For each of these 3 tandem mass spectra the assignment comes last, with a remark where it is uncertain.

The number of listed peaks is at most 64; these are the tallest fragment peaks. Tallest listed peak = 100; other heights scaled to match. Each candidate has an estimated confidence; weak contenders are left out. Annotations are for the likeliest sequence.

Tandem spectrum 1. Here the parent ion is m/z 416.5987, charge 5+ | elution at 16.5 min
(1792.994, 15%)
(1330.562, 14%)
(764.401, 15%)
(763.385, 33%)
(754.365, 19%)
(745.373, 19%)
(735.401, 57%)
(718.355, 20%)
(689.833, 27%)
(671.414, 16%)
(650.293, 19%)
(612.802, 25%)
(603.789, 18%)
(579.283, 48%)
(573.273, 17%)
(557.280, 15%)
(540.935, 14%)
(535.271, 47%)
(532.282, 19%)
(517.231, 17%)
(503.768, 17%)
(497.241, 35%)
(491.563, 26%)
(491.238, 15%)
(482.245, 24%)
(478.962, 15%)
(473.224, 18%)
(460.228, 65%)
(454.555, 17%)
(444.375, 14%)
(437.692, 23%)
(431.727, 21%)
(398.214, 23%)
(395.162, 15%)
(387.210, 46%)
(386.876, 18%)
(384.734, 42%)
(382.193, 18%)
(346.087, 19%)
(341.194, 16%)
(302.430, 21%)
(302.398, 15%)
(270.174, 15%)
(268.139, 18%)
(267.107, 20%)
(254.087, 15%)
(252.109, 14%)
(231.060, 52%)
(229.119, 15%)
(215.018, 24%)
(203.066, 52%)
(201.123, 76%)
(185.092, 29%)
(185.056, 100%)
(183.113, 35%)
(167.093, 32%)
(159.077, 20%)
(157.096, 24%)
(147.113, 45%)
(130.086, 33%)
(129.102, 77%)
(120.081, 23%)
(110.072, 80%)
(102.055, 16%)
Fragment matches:
147.11	y1
341.19	y2
398.21	y3
535.27	y4
268.14	y4++
650.29	y5
763.39	y6
382.19	y6++
431.73	y7++
557.28	y10++
689.83	y12++
460.23	y12+++
754.37	y13++
540.94	y14+++
579.28	y15+++
229.12	b2
129.10	y1-H2O
130.09	y1-NH3
745.37	y6-H2O
612.80	y11-NH3++
201.12	a2
252.11	int. GGH
346.09	int. DDD
102.06	E immonium
110.07	H immonium
Peptide matches:
- LDDDLEHQGGHVLDHGH(cam)K | 80%
- LDDDLEHQGGHVLDH(cam)GHK | 10%

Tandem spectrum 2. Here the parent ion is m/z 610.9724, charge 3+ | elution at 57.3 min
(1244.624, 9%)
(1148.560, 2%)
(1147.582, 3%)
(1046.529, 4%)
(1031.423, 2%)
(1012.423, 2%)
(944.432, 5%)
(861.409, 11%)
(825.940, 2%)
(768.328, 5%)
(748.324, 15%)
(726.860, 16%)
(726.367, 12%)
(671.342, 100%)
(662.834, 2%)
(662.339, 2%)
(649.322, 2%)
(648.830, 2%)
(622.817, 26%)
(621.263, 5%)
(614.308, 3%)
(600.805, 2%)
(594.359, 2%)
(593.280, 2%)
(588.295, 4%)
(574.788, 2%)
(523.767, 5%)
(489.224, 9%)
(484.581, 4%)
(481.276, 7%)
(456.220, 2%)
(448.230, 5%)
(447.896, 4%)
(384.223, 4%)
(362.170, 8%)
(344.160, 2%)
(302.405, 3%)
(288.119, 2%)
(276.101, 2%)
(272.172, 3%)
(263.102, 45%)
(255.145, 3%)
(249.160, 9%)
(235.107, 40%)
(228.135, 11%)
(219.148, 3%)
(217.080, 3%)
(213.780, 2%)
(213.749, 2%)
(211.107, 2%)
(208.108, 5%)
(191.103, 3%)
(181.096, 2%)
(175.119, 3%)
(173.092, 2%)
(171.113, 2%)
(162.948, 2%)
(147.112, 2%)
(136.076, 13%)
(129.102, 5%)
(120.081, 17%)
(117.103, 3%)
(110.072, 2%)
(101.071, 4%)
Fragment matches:
175.12	y1
272.17	y2
489.22	y4
588.30	y5
748.32	y6
861.41	y7
1046.53	y8
523.77	y8++
1147.58	y9
1244.62	y10
622.82	y10++
671.34	y11++
263.10	b2
362.17	b3
255.15	y2-NH3
614.31	y10-NH3++
662.34	y11-H2O++
726.37	y12-H2O++
726.86	y12-NH3++
344.16	b3-H2O
662.83	b11-H2O++
235.11	a2
228.14	int. VQ
384.22	int. PTK(cam)
481.28	int. PPTK(cam)
594.36	int. PPTK(cam)I
101.07	Q immonium
120.08	F immonium
Peptide matches:
- DFVQPPTK(cam)IC(cam)VGC(cam)PR | 90%
Order not fixed by the main ion series: D1-F2, G12-C13

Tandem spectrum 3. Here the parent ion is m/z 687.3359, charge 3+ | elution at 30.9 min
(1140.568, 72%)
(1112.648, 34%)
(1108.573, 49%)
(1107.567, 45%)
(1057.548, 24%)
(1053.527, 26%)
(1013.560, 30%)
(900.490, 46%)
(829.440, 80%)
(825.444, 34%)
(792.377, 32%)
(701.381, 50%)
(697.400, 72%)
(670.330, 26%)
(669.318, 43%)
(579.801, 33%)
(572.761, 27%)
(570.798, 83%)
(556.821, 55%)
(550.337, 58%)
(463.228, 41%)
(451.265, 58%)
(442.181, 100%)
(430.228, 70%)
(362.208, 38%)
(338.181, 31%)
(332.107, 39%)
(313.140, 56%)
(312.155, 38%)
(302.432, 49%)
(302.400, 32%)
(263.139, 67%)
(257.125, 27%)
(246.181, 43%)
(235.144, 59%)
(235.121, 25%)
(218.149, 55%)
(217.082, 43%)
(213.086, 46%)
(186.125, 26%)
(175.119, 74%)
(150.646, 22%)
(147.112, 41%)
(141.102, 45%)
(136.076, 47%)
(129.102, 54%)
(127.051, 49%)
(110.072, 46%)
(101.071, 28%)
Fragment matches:
175.12	y1
338.18	y2
451.27	y3
550.34	y4
697.40	y5
1053.53	y8
1140.57	y9
570.80	y9++
463.23	b3
792.38	b6
101.07	Q immonium
136.08	Y immonium
Peptide matches:
- K(cam)YNSQNQSNNQFVLYR | 65%
- (cam)-KYNSQNQSNNQFVLYR | 20%

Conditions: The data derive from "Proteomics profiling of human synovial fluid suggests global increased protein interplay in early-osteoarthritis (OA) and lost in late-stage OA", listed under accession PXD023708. The sample was obtained from Homo sapiens. The sample: material: synovial fluid; clinical group: knee osteoarthritis. The enzyme used for digestion was trypsin. Instrument: Q Exactive HF-X, HCD.